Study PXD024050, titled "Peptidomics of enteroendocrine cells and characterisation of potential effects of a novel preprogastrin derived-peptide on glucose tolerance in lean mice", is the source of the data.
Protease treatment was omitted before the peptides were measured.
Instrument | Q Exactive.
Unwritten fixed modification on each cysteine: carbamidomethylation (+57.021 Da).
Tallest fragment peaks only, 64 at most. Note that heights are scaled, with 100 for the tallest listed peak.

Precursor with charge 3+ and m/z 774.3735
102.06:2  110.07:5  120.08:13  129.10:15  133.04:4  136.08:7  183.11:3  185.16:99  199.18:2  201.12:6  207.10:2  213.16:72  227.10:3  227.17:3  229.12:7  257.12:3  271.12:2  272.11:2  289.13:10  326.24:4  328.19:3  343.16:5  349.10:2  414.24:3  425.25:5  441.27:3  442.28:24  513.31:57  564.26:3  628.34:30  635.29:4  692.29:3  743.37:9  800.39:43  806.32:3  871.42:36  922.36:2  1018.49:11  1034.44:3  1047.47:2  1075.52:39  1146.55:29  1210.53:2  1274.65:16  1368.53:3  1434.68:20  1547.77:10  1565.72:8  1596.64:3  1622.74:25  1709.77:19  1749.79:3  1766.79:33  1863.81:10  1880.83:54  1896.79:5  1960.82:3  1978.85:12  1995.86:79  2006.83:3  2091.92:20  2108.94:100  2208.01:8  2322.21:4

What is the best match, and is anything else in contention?
LVIDNGSGMCKAGFAGDDAPRAV
Est. probability: 0.99

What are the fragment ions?
Imm-F (120.08) | Imm-C(cam) (133.04) | a2 (185.16) | internal ID-CO (201.12) | b2 (213.16) | internal ID (229.12) | internal CK (289.13) | b3 (326.24) | internal IDN (343.16) | internal GMC (349.10) | y4-NH3 (425.25) | b4 (441.27) | y4 (442.28) | y5 (513.31) | y6 (628.34) | y7 (743.37) | y8 (800.39) | y9 (871.42) | y10 (1018.49) | y11 (1075.52) | y12 (1146.55) | y13 (1274.65) | y14 (1434.68) | y15 (1565.72) | y16 (1622.74) | y17 (1709.77) | y18 (1766.79) | y19-NH3 (1863.81) | y19 (1880.83) | y20-NH3 (1978.85) | y20 (1995.86) | y21-NH3 (2091.92) | y21 (2108.94) | y22 (2208.01)

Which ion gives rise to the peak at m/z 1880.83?
The signal at m/z 1880.83 corresponds to y19, namely the last 19 residues (NGSGMCKAGFAGDDAPRAV), charge 1+.

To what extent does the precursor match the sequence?
Compared with the calculated m/z (774.3719), the error amounts to +2.0 ppm.

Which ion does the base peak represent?
Identity of m/z 2108.94: y21 - the last 21 residues (IDNGSGMCKAGFAGDDAPRAV), charge 1+.